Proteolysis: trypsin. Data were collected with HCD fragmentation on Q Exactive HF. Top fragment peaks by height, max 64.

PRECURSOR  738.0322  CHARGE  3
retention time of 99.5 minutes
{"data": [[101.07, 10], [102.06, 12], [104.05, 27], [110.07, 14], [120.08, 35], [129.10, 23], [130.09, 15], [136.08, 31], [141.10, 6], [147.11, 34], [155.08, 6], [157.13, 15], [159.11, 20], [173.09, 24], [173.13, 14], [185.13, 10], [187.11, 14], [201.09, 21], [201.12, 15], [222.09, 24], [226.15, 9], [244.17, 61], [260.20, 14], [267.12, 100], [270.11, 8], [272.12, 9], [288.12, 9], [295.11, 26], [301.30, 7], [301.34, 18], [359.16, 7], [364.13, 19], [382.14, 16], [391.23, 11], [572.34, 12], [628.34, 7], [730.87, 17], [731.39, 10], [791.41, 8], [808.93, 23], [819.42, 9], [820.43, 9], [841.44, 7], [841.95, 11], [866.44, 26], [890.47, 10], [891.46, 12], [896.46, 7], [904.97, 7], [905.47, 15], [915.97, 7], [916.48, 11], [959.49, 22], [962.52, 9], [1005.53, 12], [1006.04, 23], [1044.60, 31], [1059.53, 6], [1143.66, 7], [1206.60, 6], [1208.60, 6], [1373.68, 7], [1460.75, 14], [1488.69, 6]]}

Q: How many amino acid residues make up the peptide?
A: A total of 19 residues.

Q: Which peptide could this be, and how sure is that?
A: MYSVDGVSDDVPIRTWFPK
Probability correct: 0.99

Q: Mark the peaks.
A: imm(M) at 104.05, imm(F) at 120.08, y1-H2O at 129.10, y1-NH3 at 130.09, imm(Y) at 136.08, y1 at 147.11, int SV-CO at 159.11, int SV at 187.11, y2-H2O at 226.15, y2 at 244.17, a2 at 267.12, int VDG at 272.12, b2 at 295.11, int SVDG at 359.16, b3-H2O at 364.13, b3 at 382.14, y3 at 391.23, y9++ at 572.34, y12++ at 730.87, y14++ at 808.93, y15++ at 866.44, y16++ at 915.97, y17++ at 959.49, y8 at 1044.60, y9 at 1143.66, y12 at 1460.75

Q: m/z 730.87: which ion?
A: m/z 730.87: y12++, the last 12 residues (SDDVPIRTWFPK), charge 2+.

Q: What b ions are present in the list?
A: b2 and b3.

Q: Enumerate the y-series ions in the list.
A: y1, y2, y3, y8, y9, y12, y14, y15, y16 and y17.

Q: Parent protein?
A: NMDA receptor synaptonuclear signaling and neuronal migration factor (Nsmf, Q99NF2), residues 204 to 222.